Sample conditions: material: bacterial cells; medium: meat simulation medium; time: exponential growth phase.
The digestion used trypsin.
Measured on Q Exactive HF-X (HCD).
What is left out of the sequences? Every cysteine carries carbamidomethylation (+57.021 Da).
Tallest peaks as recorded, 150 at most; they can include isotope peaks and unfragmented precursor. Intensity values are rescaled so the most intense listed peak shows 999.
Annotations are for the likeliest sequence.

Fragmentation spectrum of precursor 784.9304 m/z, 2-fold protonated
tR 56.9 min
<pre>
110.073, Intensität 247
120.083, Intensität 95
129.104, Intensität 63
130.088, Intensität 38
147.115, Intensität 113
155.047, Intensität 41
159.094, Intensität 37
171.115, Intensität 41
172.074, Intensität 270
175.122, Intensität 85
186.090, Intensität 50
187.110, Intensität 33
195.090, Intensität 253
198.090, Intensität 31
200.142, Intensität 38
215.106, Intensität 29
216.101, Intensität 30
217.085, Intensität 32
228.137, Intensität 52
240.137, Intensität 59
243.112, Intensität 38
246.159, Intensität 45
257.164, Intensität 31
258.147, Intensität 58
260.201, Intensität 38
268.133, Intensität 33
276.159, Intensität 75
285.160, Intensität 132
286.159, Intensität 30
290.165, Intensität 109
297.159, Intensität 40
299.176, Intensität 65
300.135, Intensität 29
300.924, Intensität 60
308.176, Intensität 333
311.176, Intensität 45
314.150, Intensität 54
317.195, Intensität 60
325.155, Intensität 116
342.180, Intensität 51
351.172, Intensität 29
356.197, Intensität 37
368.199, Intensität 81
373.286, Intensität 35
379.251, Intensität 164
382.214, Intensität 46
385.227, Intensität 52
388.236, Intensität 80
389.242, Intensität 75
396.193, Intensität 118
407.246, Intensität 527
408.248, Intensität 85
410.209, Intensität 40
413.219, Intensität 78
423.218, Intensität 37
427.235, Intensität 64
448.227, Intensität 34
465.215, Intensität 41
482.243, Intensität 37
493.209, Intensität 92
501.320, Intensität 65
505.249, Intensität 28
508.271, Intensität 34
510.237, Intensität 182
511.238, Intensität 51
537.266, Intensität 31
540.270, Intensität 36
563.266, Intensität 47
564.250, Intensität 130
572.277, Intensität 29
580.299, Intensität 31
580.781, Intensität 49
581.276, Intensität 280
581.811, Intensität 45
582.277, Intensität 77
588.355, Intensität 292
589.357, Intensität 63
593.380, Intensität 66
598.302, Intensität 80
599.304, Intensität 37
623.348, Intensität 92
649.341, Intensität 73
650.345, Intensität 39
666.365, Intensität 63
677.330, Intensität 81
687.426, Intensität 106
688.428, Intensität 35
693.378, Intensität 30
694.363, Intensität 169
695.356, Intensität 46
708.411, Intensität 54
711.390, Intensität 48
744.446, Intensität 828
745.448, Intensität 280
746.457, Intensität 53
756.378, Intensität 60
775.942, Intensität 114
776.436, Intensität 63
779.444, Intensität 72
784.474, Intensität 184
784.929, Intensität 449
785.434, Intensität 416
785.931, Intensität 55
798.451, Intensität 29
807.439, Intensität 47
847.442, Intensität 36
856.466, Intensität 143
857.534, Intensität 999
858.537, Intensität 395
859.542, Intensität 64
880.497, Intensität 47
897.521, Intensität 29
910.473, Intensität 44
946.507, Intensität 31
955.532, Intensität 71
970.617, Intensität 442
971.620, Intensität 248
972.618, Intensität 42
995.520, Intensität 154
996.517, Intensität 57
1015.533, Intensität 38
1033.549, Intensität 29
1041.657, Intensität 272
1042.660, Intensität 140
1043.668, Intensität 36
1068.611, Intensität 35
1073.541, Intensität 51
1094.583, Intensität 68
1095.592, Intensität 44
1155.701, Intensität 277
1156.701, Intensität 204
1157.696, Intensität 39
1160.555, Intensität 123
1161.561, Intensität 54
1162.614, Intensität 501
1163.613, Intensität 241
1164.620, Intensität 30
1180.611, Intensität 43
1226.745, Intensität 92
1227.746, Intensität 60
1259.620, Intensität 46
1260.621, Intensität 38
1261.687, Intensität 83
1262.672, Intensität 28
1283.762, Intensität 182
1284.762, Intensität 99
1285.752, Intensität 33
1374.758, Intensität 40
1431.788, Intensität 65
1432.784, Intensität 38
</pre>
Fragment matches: 147.115 (y1), 276.159 (y2), 623.348 (y5), 1162.614 (y10), 581.811 (y10++), 1261.687 (y11), 1374.758 (y12), 1431.788 (y13), 195.090 (b2), 308.176 (b3), 407.246 (b4), 847.442 (b8), 946.507 (b9), 1033.549 (b10), 1180.611 (b11), 129.104 (y1-H2O), 130.088 (y1-NH3), 258.147 (y2-H2O), 290.165 (b3-H2O), 1015.533 (b10-H2O), 508.271 (b10-H2O++), 379.251 (a4), 784.929 (precursor++), 540.270 (internal-PEDVV), 110.073 (imm(H)), 120.083 (imm(F)), 408.248 (b4 isotope), 785.434 (precursor++ isotope), 785.931 (precursor++ 2nd isotope), 1163.613 (y10 isotope), 1164.620 (y10 2nd isotope), 1432.784 (y13 isotope)
Match: HGLVPEDVVSFIEK, very high
Molecular formula: C72H113N17O22 | Calculated mass: 1567.8246 Da | Mass error: +13.8 ppm | Intensity explained: 28% | Protein: Pyridoxal phosphate homeostasis protein (BTBSAS_30107, A0A1D2LWJ8) | Residues: 130-143 | Taxon: Brochothrix thermosphacta | Neutral mass: 1567.846 Da | Order taken from the database: P5-V8
Likely co-fragmented peptide: GNLGANAILGVSIAAAR (2+, m/z 784.46): 172.074 (b2), 175.122 (y1), 246.159 (y2), 285.160 (b3), 317.195 (y3), 342.180 (b4), 388.236 (y4), 413.219 (b5), 501.320 (y5), 588.355 (y6), 598.302 (b7), 687.426 (y7), 711.390 (b8), 744.446 (y8), 857.534 (y9), 970.617 (y10), 1041.657 (y11), 1155.701 (y12), 1226.745 (y13), 1283.762 (y14)